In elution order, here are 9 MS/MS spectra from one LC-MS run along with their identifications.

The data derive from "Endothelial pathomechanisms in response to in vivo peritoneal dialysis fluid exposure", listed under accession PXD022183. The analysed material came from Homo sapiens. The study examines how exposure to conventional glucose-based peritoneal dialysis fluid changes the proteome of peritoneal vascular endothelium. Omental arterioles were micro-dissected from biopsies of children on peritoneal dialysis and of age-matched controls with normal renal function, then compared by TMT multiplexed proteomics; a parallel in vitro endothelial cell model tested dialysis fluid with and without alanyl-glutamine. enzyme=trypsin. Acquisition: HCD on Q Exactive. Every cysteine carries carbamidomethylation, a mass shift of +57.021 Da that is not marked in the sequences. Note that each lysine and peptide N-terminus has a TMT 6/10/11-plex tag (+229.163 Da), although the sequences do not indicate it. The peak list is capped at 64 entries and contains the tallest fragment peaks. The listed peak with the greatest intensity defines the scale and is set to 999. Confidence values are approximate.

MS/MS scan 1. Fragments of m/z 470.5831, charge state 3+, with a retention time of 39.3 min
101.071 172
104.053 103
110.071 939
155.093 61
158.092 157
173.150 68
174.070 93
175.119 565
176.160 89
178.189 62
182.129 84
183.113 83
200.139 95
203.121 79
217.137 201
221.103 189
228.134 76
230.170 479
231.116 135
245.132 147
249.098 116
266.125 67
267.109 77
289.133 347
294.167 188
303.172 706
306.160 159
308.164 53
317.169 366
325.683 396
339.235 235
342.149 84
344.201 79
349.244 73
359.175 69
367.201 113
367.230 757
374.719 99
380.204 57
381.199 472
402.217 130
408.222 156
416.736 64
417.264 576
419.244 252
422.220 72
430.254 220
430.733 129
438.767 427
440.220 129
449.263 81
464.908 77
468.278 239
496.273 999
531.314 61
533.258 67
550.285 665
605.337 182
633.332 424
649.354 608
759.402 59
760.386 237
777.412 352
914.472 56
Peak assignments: 175.119 is y1+ +R, 306.160 is y2+ +M, 419.244 is y3+ +L, 550.285 is y4+ +M, 649.354 is y5+ +V, 777.412 is y6+ +Q, 914.472 is y7+ +H, 367.230 is b1+ +H, 496.273 is b2+ +E, 633.332 is b3+ +H, 317.169 is b3++, 381.199 is b4++ +Q, 430.733 is b5++ +V, 158.092 is y1-NH3+, 289.133 is y2-NH3+, 402.217 is y3-NH3+, 533.258 is y4-NH3+, 760.386 is y6-NH3+, 308.164 is b3-H2O++, 422.220 is b5-NH3++, 339.235 is a1+, 468.278 is a2+, 605.337 is a3+, 464.908 is p-NH3+++, 200.139 is internal QV-CO, 203.121 is internal VM-CO, 217.137 is internal ML-CO, 228.134 is internal QV, 231.116 is internal VM, 245.132 is internal ML, 249.098 is internal EH-H2O, 266.125 is internal HQ, 267.109 is internal EH, 344.201 is internal VML, 359.175 is internal QVM, 101.071 is imm. Q, 104.053 is imm. M, 110.071 is imm. H, 230.170 is whole tag
Shortlist:
* HEHQVMLMR (prob. 99%)
Formula: C57[13C]4H101N18[15N]O15S2
Monoisotopic mass: 1408.7270 Da
Share of listed intensity explained: 71%
Protein: Non-POU domain-containing octamer-binding protein (NONO, Q15233)
Protein positions: 305-313
Species: Homo sapiens

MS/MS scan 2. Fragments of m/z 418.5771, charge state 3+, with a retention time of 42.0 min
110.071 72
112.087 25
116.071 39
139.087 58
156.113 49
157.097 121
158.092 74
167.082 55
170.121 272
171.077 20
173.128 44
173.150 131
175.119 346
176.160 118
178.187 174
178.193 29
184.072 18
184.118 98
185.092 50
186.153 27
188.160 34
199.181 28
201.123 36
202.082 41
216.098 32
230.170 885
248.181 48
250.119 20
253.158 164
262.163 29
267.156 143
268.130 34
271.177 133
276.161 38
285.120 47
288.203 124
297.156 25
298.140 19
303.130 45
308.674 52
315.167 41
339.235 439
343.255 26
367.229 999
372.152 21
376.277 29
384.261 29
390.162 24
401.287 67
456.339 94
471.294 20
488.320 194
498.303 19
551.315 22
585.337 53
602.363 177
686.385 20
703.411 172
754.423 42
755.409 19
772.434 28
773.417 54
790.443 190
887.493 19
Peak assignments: 175.119 is y1+ +R, 288.203 is y2+ +L, 401.287 is y3+ +L, 488.320 is y4+ +S, 602.363 is y5+ +N, 703.411 is y6+ +T, 790.443 is y7+ +S, 887.493 is y8+ +P, 367.229 is b1+ +H, 184.118 is b1++, 551.315 is b3+ +PS, 276.161 is b3++, 158.092 is y1-NH3+, 271.177 is y2-NH3+, 384.261 is y3-NH3+, 471.294 is y4-NH3+, 585.337 is y5-NH3+, 686.385 is y6-NH3+, 772.434 is y7-H2O+, 773.417 is y7-NH3+, 267.156 is b3-H2O++, 339.235 is a1+, 157.097 is internal PS-CO, 167.082 is internal PS-H2O, 173.128 is internal SL-CO, 184.072 is internal NS-H2O, 185.092 is internal PS, 201.123 is internal SL, 202.082 is internal NS, 216.098 is internal TN, 285.120 is internal STN-H2O, 297.156 is internal NSL-H2O, 303.130 is internal STN, 315.167 is internal NSL, 390.162 is internal STNS, 110.071 is imm. H, 112.087 is imm. R-NH3, 230.170 is whole tag
Shortlist:
* HPSTNSLLR (prob. 99%)
Formula: C51[13C]4H93N16[15N]O16
Monoisotopic mass: 1252.7091 Da
Share of listed intensity explained: 76%
Protein: NADH dehydrogenase [ubiquinone] 1 alpha subcomplex assembly factor 4 (NDUFAF4, Q9P032)
Protein positions: 33-41
Species: Homo sapiens

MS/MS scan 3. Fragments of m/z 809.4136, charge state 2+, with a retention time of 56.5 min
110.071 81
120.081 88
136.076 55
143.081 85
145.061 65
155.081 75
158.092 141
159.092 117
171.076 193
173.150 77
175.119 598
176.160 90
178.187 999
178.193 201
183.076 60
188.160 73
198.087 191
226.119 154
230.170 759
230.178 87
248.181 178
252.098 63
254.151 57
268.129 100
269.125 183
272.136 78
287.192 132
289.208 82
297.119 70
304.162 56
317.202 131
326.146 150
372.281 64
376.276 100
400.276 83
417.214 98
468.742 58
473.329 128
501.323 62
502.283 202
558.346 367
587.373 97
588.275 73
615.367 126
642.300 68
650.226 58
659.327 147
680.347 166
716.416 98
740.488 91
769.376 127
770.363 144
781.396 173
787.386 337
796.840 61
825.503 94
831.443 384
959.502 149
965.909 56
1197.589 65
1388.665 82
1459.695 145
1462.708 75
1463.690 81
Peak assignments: 175.119 is y1+ +R, 659.327 is y5+, 787.386 is y6+ +Q, 317.202 is b1+ +S, 502.283 is b3+ +AN, 615.367 is b4+ +L, 716.416 is b5+ +T, 831.443 is b6+ +D, 959.502 is b7+ +Q, 158.092 is y1-NH3+, 272.136 is y2-NH3+, 642.300 is y5-NH3+, 769.376 is y6-H2O+, 770.363 is y6-NH3+, 289.208 is a1+, 587.373 is a4+, 159.092 is imm. W, 230.170 is whole tag
Shortlist:
* SANLTDQPSWNR (prob. 99%)
Formula: C66[13C]4H109N20[15N]O23
Monoisotopic mass: 1616.8110 Da
Share of listed intensity explained: 40%
Protein: Homeobox protein Meis1 (MEIS1, O00470)
Protein positions: 204-215
Species: Homo sapiens

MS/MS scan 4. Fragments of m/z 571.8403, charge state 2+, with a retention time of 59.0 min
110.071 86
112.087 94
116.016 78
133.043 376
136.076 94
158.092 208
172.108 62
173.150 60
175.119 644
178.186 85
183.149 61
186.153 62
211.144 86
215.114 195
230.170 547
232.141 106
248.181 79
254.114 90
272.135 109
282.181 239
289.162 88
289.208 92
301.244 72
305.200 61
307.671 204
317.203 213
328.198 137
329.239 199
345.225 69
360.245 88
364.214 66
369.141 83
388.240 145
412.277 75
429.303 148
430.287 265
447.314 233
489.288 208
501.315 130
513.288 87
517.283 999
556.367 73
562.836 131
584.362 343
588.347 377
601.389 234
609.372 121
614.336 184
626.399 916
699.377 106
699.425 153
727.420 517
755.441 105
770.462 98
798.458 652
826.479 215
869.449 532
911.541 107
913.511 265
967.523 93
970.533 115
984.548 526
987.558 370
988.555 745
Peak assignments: 175.119 is y1+ +R, 232.141 is y2+ +G, 345.225 is y3+ +L, 626.399 is y6+ +PLA, 755.441 is y7+ +E, 826.479 is y8+ +A, 317.203 is b1+ +S, 388.240 is b2+ +A, 517.283 is b3+ +E, 614.336 is b4+ +P, 727.420 is b5+ +L, 798.458 is b6+ +A, 911.541 is b7+ +L, 158.092 is y1-NH3+, 215.114 is y2-NH3+, 328.198 is y3-NH3+, 609.372 is y6-NH3+, 289.208 is a1+, 360.245 is a2+, 489.288 is a3+, 699.425 is a5+, 770.462 is a6+, 562.836 is p-H2O++, 183.149 is internal PL-CO, 211.144 is internal PL, 282.181 is internal PLA, 112.087 is imm. R-NH3, 230.170 is whole tag
Shortlist:
* SAEPLALGR (prob. 99%)
Formula: C47[13C]4H88N13[15N]O15
Monoisotopic mass: 1141.6658 Da
Share of listed intensity explained: 52%
Protein: Basement membrane-specific heparan sulfate proteoglycan core protein (HSPG2, P98160)
Protein positions: 4004-4012
Species: Homo sapiens

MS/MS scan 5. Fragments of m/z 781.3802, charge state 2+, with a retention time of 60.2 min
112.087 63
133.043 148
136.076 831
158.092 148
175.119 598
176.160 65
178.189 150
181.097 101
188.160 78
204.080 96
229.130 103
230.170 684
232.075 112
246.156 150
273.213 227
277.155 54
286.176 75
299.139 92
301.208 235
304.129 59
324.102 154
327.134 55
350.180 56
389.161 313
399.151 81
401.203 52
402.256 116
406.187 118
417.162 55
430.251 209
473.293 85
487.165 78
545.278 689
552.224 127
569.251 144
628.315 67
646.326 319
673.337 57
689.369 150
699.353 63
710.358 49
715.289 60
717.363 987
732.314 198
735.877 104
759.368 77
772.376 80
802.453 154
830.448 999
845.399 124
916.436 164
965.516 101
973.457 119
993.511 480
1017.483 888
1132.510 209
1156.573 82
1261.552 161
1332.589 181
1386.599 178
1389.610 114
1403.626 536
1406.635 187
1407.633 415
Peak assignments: 175.119 is y1+ +R, 246.156 is y2+ +A, 406.187 is y3+ +C, 569.251 is y4+ +Y, 732.314 is y5+ +Y, 845.399 is y6+ +I, 916.436 is y7+ +A, 1017.483 is y8+ +T, 1132.510 is y9+ +D, 1261.552 is y10+ +E, 301.208 is b1+ +A, 430.251 is b2+ +E, 545.278 is b3+ +D, 646.326 is b4+ +T, 717.363 is b5+ +A, 830.448 is b6+ +I, 993.511 is b7+ +Y, 1156.573 is b8+ +Y, 158.092 is y1-NH3+, 229.130 is y2-NH3+, 389.161 is y3-NH3+, 552.224 is y4-NH3+, 715.289 is y5-NH3+, 628.315 is b4-H2O+, 699.353 is b5-H2O+, 273.213 is a1+, 402.256 is a2+, 689.369 is a5+, 802.453 is a6+, 965.516 is a7+, 772.376 is p-H2O++, 204.080 is internal CA-CO, 232.075 is internal CA, 277.155 is internal IY, 286.176 is internal TAI, 299.139 is internal YY-CO, 324.102 is internal YC, 327.134 is internal YY, 401.203 is internal DTAI, 417.162 is internal EDTA, 487.165 is internal YYC, 112.087 is imm. R-NH3, 133.043 is imm. C(cam), 136.076 is imm. Y, 230.170 is whole tag
Shortlist:
* AEDTAIYYCAR (prob. 99%)
Formula: C65[13C]4H105N16[15N]O22S
Monoisotopic mass: 1560.7445 Da
Share of listed intensity explained: 80%

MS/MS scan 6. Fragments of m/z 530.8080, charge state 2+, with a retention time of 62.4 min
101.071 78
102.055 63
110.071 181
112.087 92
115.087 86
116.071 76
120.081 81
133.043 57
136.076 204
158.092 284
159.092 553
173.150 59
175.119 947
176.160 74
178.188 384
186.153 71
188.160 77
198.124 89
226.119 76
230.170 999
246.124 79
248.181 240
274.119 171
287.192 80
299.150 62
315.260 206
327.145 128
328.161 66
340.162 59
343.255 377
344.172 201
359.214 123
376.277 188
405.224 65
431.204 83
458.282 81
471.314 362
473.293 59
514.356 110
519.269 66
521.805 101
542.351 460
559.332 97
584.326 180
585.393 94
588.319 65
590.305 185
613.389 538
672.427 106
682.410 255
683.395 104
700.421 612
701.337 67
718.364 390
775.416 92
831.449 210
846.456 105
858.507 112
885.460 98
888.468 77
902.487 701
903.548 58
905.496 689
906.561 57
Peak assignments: 175.119 is y1+ +R, 519.269 is y4+ +ASW, 590.305 is y5+ +A, 718.364 is y6+ +Q, 343.255 is b1+ +L, 471.314 is b2+ +Q, 542.351 is b3+ +A, 613.389 is b4+ +A, 700.421 is b5+ +S, 158.092 is y1-NH3+, 344.172 is y2-NH3+, 431.204 is y3-NH3+, 701.337 is y6-NH3+, 682.410 is b5-H2O+, 683.395 is b5-NH3+, 315.260 is a1+, 514.356 is a3+, 585.393 is a4+, 672.427 is a5+, 521.805 is p-H2O++, 246.124 is internal SW-CO, 274.119 is internal SW, 101.071 is imm. Q, 112.087 is imm. R-NH3, 159.092 is imm. W, 230.170 is whole tag
Shortlist:
* LQAASWR (prob. 99%)
Formula: C45[13C]4H78N13[15N]O12
Monoisotopic mass: 1059.6028 Da
Share of listed intensity explained: 59%
Protein: Starch-binding domain-containing protein 1 (STBD1, O95210)
Protein positions: 93-99
Species: Homo sapiens

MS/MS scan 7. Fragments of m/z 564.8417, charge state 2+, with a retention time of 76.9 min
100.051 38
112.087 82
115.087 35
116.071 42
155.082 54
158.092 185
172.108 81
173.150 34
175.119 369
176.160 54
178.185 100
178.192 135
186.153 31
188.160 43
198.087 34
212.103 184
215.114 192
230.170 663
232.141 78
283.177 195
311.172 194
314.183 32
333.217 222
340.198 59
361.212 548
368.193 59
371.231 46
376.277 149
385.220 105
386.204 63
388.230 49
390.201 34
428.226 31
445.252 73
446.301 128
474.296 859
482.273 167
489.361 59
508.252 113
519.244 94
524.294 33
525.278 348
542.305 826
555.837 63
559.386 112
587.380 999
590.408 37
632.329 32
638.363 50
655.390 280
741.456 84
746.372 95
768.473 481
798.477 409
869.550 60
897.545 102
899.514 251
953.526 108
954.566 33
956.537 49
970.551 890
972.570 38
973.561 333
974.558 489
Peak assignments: 175.119 is y1+ +R, 232.141 is y2+ +G, 388.230 is y4+ +GV, 445.252 is y5+ +G, 542.305 is y6+ +P, 655.390 is y7+ +L, 768.473 is y8+ +L, 361.212 is b1+ +M, 474.296 is b2+ +L, 587.380 is b3+ +L, 741.456 is b5+ +PG, 798.477 is b6+ +G, 897.545 is b7+ +V, 954.566 is b8+ +G, 158.092 is y1-NH3+, 215.114 is y2-NH3+, 314.183 is y3-NH3+, 428.226 is y5-NH3+, 525.278 is y6-NH3+, 638.363 is y7-NH3+, 333.217 is a1+, 446.301 is a2+, 559.386 is a3+, 869.550 is a7+, 555.837 is p-H2O++, 155.082 is internal PG, 212.103 is internal PGG, 311.172 is internal PGGV, 368.193 is internal PGGVG, 112.087 is imm. R-NH3, 230.170 is whole tag
Shortlist:
* MLLPGGVGR (prob. 99%)
Formula: C47[13C]4H90N13[15N]O12S
Monoisotopic mass: 1127.6688 Da
Share of listed intensity explained: 66%
Protein: Olfactomedin-like protein 1 (OLFML1, Q6UWY5)
Protein positions: 250-258
Species: Homo sapiens

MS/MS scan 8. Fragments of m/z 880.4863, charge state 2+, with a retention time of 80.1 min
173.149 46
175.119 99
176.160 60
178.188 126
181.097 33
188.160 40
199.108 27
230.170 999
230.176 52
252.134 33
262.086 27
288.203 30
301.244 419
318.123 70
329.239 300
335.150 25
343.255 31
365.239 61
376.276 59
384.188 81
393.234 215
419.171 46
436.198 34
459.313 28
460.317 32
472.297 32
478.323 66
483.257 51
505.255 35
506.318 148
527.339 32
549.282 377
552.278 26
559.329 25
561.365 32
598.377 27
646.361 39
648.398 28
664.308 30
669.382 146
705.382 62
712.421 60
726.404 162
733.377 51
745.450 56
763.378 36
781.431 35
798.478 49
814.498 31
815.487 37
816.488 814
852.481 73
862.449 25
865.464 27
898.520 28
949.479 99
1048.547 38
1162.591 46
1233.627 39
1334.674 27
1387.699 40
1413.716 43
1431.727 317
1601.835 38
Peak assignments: 175.119 is y1+ +R, 335.150 is y2+ +C, 436.198 is y3+ +T, 549.282 is y4+ +L, 664.308 is y5+ +D, 763.378 is y6+ +V, 862.449 is y7+ +V, 949.479 is y8+ +S, 1048.547 is y9+ +V, 1162.591 is y10+ +N, 1233.627 is y11+ +A, 1334.674 is y12+ +T, 1431.727 is y13+ +P, 329.239 is b1+ +V, 527.339 is b3+ +PT, 598.377 is b4+ +A, 712.421 is b5+ +N, 898.520 is b7+ +VS, 318.123 is y2-NH3+, 419.171 is y3-NH3+, 1413.716 is y13-H2O+, 301.244 is a1+, 384.188 is internal PTAN, 483.257 is internal PTANV, 230.170 is whole tag
Shortlist:
* VPTANVSVVDLTCR (prob. 99%)
Formula: C72[13C]4H131N20[15N]O24S
Monoisotopic mass: 1758.9501 Da
Share of listed intensity explained: 53%
Protein: Glyceraldehyde-3-phosphate dehydrogenase (GAPDH, P04406)
Protein positions: 235-248
Species: Homo sapiens

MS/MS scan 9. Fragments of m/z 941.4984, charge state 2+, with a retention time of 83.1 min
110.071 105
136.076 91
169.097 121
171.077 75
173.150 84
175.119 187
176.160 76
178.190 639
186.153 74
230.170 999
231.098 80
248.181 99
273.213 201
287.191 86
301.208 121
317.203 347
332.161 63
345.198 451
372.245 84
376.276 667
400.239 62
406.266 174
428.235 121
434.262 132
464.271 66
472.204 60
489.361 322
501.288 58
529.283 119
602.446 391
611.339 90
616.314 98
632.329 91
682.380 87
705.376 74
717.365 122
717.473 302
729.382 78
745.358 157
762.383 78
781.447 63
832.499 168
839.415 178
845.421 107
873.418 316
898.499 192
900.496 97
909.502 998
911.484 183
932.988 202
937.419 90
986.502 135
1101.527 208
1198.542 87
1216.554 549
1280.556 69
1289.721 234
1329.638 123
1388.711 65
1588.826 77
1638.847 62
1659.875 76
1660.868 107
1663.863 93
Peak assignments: 376.276 is y1+ +K, 489.361 is y2+ +L, 602.446 is y3+ +I, 717.473 is y4+ +D, 832.499 is y5+ +D, 1289.721 is y9+, 345.198 is b1+ +D, 937.419 is b6+, 1280.556 is b9+ +LDD, 428.235 is b2-CH4SO+, 529.283 is b3-CH4SO+, 616.314 is b4-CH4SO+, 745.358 is b5-CH4SO+, 873.418 is b6-CH4SO+, 986.502 is b7-CH4SO+, 1101.527 is b8-CH4SO+, 1216.554 is b9-CH4SO+, 1329.638 is b10-CH4SO+, 317.203 is a1+, 909.502 is p-CH4SO++, 932.988 is p-NH3++, 472.204 is internal QLDD, 230.170 is whole tag
Shortlist:
* DM(ox)TSEQLDDILK (prob. 99%)
Formula: C74[13C]8H138N16[15N]2O29S
Monoisotopic mass: 1880.9807 Da
Share of listed intensity explained: 60%
Protein: Sodium/potassium-transporting ATPase subunit alpha-1 (ATP1A1, P05023)
Protein positions: 672-683
Species: Homo sapiens